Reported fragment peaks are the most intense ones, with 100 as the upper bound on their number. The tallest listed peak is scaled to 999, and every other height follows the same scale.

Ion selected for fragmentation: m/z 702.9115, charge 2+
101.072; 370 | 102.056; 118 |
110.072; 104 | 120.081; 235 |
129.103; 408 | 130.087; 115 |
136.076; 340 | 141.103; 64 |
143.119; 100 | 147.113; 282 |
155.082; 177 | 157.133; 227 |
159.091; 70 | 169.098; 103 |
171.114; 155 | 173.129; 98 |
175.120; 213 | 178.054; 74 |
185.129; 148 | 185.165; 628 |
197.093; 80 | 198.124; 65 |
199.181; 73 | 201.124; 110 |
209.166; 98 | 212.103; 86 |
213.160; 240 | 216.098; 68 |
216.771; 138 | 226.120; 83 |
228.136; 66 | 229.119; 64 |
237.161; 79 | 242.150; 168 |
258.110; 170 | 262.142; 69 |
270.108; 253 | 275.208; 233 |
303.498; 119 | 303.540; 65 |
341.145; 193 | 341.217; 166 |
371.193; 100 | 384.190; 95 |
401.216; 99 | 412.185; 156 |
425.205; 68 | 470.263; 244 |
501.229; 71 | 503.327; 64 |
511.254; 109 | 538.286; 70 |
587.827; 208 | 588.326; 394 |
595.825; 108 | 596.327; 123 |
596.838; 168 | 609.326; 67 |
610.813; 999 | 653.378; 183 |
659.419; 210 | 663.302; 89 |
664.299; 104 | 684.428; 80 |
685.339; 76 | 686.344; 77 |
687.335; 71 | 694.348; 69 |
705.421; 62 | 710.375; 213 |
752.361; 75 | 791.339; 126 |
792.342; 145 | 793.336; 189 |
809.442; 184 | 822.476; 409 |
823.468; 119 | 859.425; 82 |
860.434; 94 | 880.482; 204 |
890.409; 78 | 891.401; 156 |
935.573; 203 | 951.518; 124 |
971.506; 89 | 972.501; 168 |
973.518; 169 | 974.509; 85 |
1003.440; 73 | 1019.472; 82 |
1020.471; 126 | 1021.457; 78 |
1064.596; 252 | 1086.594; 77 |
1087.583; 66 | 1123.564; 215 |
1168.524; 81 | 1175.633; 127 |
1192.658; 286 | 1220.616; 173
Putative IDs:
- VIQEIYGVLDKK (0.99)
Precursor error: +4.3 ppm | Intensity explained: 37% | Bonds covered: 9 of 11 | Order not fixed by the main ion series: G7-V8, L9-D10
Fragment assignments: 101.07 -> imm Q, 102.06 -> imm E, 129.10 -> y1-H2O, 130.09 -> y1-NH3, 136.08 -> imm Y, 147.11 -> y1, 185.17 -> a2, 213.16 -> b2, 275.21 -> y2, 341.22 -> b3, 371.19 -> internal IQE, 470.26 -> b4, 503.33 -> y4, 587.83 -> y10-H2O++, 588.33 -> y10-NH3++, 596.84 -> y10++, 653.38 -> y11++, 659.42 -> y6, 822.48 -> y7, 935.57 -> y8, 1064.60 -> y9, 1175.63 -> y10-NH3, 1192.66 -> y10
Another precursor seems to contribute: VDDEKVTALIQVEC(cam)TPER (3+, m/z 701.36): 175.12 -> y1, 401.22 -> y3, 791.34 -> y6, 890.41 -> y7, 971.51 -> b9

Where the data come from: The sample originates from Cohnella sp. Conditions of this sample: strain: 56 VKM B-36720; genome: JAZDQE000000000; material: culture supernatant (secretome); extract: in-gel tryptic digest. Proteins were digested with trypsin. Fragmentation was carried out by HCD, with Q Exactive HF as the instrument.